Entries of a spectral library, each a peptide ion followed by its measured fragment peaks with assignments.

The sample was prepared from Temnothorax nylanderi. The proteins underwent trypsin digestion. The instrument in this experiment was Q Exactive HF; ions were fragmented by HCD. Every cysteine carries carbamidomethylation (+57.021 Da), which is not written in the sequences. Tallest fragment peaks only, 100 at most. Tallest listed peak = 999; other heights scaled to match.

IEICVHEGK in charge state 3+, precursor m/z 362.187
115.022   32; 129.103   56 (y1-H2O+); 130.086   24 (y1-NH3+); 131.118   27; 133.043   74 (C(cam) immonium)
134.994   73; 136.076   66; 147.114   30 (y1+); 160.044   33; 178.053   107
197.129   88; 204.135   62 (y2+); 210.026   29; 215.139   161 (a2+); 217.924   53
228.266   122; 232.077   90; 232.113   21; 233.940   29; 235.145   37
250.087   89; 256.031   66; 267.109   45; 288.955   37; 288.997   999
291.124   31; 309.135   37; 315.168   38 (y3-H2O+); 333.178   36 (y3+); 397.168   53
470.237   73 (y4+); 526.206   30; 569.302   31 (y5+); 729.338   112 (y6+)
Probability correct: 99%

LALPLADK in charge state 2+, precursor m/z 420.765
91.054   87; 92.017   192; 93.070   90; 99.026   81; 107.049   93
110.072   135; 115.021   177; 120.081   343; 129.103   212 (y1-H2O+); 130.087   77 (y1-NH3+)
134.993   999; 136.076   92; 143.017   86; 147.114   238 (y1+); 157.133   469 (a2+)
159.065   90; 160.043   226; 171.113   93; 175.119   192; 178.054   314
183.149   187; 185.129   619 (b2+); 201.125   85; 205.957   99; 210.026   483
211.145   130; 228.249   189; 228.281   219; 247.714   90; 255.145   124
262.141   126 (y2+); 265.533   75; 265.959   89; 272.162   130 (y5++); 282.181   121 (int. ALP)
333.178   282 (y3+); 397.207   137 (int. PLAD); 446.261   105 (y4+); 472.286   260; 543.313   668 (y5+)
656.398   229 (y6+); 672.415   177; 727.438   161 (y7+)
Probability correct: 99%

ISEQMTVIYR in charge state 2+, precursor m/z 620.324
129.066   41; 129.102   225; 136.076   96 (Y immonium); 143.118   62; 147.113   110
155.069   39; 160.043   288; 161.025   46; 169.031   45; 169.134   86
173.094   45; 173.129   83 (a2+); 175.120   103 (y1+); 176.020   254; 177.103   223
178.053   999; 180.049   69; 183.113   46 (b2-H2O+); 187.145   116; 192.017   59
194.031   49; 197.128   90; 197.981   54; 199.688   40; 201.124   83 (b2+)
210.025   404; 213.087   47; 217.082   44; 227.318   41; 228.274   262
232.003   69; 234.144   67; 240.098   52; 260.041   176; 302.029   74
336.050   40; 338.182   59 (y2+); 349.172   45; 360.532   75; 362.722   147
410.023   83; 451.269   53 (y3+); 514.297   60; 550.339   59 (y4+); 603.328   60
651.383   147 (y5+); 678.350   75; 782.425   159 (y6+); 791.441   59; 792.435   55
823.500   53; 868.479   48; 910.481   123 (y7+); 918.302   59; 919.293   179
920.311   71; 1039.529   110 (y8+); 1126.567   173 (y9+)
Probability correct: 99%

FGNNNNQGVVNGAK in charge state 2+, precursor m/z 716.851
155.070   14; 160.043   155; 161.027   30; 171.048   12; 176.020   80
178.037   14; 178.053   999; 179.038   19; 180.050   15; 192.015   33
192.999   23; 194.029   13; 194.049   26; 201.002   13; 205.097   18 (b2+)
210.026   417; 212.020   15; 212.043   25; 212.066   11; 218.150   17 (y2+)
226.021   24; 228.256   45; 229.093   14; 236.042   14; 246.080   55
251.053   13; 260.041   150; 262.058   53; 269.090   12; 275.173   45 (y3+)
278.051   48; 280.067   16; 294.084   15; 366.104   13; 371.203   12 (y4-H2O+)
372.189   20 (y4-NH3+); 389.214   70 (y4+); 416.156   20 (b4-NH3+); 455.032   15; 471.061   18
471.137   20; 472.058   34; 488.284   67 (y5+); 489.150   14; 513.174   16
530.196   15 (b5-NH3+); 625.224   13; 627.209   15; 644.249   22 (b6-NH3+); 644.370   84 (y7+)
678.636   10; 680.378   12; 755.410   22 (y8-NH3+); 772.440   24 (y8+); 869.451   12 (y9-NH3+)
884.375   13; 886.477   36 (y9+); 945.435   12 (b9+); 1000.528   17 (y10+); 1251.923   13
Probability correct: 99%

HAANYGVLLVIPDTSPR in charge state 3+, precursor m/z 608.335
155.119   39; 160.043   142; 171.150   38; 175.120   111 (y1+); 176.021   61
178.053   999; 178.073   55; 185.165   500; 187.024   48; 194.030   40
197.130   43; 209.103   34 (b2+); 210.026   364; 212.102   45; 213.160   314
227.105   48; 228.266   214; 233.165   196; 249.164   36; 255.144   41 (y2-NH3+)
260.041   80; 261.162   91; 262.058   62; 270.183   57 (int. GVL); 284.160   41
307.639   57 (b6++); 325.225   39; 336.670   113 (y6++); 357.174   62 (b7++); 367.114   87
369.251   88; 381.052   42; 413.714   65 (b8++); 423.069   36; 436.073   78
443.224   36 (y4-NH3+); 460.254   192 (y4+); 551.104   33; 614.263   76 (b6+); 615.283   58
662.170   168; 663.188   55; 672.331   330 (y6+); 713.336   200 (b7+); 716.196   63
733.217   487; 785.415   143 (y7+); 786.428   46; 790.247   40; 826.421   182 (b8+)
884.484   88 (y8+); 903.323   266; 939.504   79 (b9+); 986.386   156; 987.367   41
997.588   39; 1002.390   519; 1038.563   39 (b10+); 1178.390   41; 1220.484   57
1448.651   49
Probability correct: 99%